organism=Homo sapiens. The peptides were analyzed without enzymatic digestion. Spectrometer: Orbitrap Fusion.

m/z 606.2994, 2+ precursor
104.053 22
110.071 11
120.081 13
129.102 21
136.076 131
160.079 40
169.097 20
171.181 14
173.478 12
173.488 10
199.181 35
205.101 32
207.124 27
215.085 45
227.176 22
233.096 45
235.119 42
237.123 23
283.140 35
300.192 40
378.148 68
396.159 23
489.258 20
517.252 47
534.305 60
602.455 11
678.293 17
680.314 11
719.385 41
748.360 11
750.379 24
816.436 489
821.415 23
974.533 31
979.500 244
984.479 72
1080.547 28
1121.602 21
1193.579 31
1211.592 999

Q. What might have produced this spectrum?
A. MTYPGQPHPAL - secure, 99%

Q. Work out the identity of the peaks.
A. 1211.592 = precursor, 816.436 = y8, 979.500 = y9, 136.076 = Imm-Y, 378.148 = b3-H2O, 534.305 = y5, 517.252 = internal PGQPH, 233.096 = b2, 215.085 = b2-H2O, 235.119 = internal PH, 719.385 = y7, 300.192 = y3, 283.140 = internal PGQ, 205.101 = a2, 1080.547 = y10, 207.124 = internal PH-CO, 396.159 = b3, 104.053 = Imm-M, 169.097 = internal PA, 678.293 = b6, 110.071 = Imm-H

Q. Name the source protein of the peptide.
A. Transcription factor HES-1 (HES1, Q14469), residues 153 to 163.

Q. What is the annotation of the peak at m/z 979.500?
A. m/z 979.500 represents y9, namely the last 9 residues (YPGQPHPAL), charge 1+.

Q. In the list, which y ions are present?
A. y3, y5, y7, y8, y9 and y10.